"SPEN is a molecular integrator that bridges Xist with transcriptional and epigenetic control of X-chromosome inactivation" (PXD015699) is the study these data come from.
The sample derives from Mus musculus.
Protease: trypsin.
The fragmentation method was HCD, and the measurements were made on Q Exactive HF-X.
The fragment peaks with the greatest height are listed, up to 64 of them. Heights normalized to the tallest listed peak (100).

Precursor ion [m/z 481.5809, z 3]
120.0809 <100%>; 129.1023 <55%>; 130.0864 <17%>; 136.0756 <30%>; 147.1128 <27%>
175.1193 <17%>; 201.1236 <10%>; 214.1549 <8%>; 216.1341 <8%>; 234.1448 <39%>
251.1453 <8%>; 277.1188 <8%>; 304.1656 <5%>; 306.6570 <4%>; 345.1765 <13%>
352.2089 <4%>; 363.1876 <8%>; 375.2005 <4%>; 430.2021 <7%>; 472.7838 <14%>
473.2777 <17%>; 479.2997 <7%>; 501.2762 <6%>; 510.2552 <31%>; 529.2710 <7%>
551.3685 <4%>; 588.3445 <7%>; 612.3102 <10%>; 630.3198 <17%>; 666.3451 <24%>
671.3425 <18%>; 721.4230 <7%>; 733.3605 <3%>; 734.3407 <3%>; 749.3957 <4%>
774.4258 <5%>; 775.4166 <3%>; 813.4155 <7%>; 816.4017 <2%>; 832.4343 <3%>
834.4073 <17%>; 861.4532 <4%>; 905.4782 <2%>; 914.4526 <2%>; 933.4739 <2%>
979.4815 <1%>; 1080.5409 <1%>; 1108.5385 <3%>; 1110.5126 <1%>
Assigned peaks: y1 at 147.1128, y2 at 234.1448, y3 at 363.1876, y4 at 510.2552, y6 at 666.3451, y7 at 813.4155, y8 at 914.4526, y12++ at 671.3425, b4 at 430.2021, b5 at 529.2710, b6 at 630.3198, b8 at 834.4073, b9 at 933.4739, b10 at 1080.5409, y1-H2O at 129.1023, y1-NH3 at 130.0864, y2-H2O at 216.1341, y3-H2O at 345.1765, b6-H2O at 612.3102, b6-H2O++ at 306.6570, b8-H2O at 816.4017, a5 at 501.2762, a9 at 905.4782, internal-VT at 201.1236, internal-FE at 277.1188, internal-FGV at 304.1656, imm. F at 120.0809
Rank 1: TGDRVTFGVFESK (0.99)
Mods: none | Share of listed intensity explained: 74% | Measured neutral mass: 1441.721 Da | Order not fixed by the main ion series: G2-R4